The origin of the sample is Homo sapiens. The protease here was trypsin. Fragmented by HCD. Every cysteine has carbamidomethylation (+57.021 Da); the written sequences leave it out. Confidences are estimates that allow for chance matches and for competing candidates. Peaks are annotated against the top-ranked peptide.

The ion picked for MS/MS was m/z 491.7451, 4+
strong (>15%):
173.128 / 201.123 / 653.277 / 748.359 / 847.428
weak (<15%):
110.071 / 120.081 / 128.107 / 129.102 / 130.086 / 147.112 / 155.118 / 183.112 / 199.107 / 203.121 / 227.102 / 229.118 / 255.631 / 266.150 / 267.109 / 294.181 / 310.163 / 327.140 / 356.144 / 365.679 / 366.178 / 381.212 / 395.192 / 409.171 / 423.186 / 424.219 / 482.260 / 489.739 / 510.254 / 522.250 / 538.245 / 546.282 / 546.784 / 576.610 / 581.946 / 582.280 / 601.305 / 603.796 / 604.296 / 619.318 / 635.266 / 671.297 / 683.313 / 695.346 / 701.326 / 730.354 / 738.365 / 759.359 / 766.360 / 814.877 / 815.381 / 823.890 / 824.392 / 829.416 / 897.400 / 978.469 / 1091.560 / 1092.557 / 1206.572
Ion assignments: 147.11 [y1], 294.18 [y2], 381.21 [y3], 482.26 [y4], 619.32 [y5], 310.16 [y5++], 748.36 [y6], 847.43 [y7], 424.22 [y7++], 201.12 [b2], 129.10 [y1-H2O], 130.09 [y1-NH3], 601.31 [y5-H2O], 730.35 [y6-H2O], 365.68 [y6-H2O++], 829.42 [y7-H2O], 183.11 [b2-H2O], 538.25 [b5-H2O], 738.37 [b7-H2O], 173.13 [a2], 199.11 [int PE-CO], 227.10 [int PE], 229.12 [int VQ(deam)], 267.11 [int Q(deam)H], 356.14 [int PEE], 366.18 [int VQ(deam)H], 110.07 [imm H], 120.08 [imm F]
Top hit: SLPEETVDFVVQ(deam)HTSFK [0.99]
Modified residues: deamidation on Q12
Monoisotopic mass: 1962.9575 Da
Mass error: -3.1 ppm
Taxon: Homo sapiens
Order not fixed by the main ion series: S1-L2, P3-V10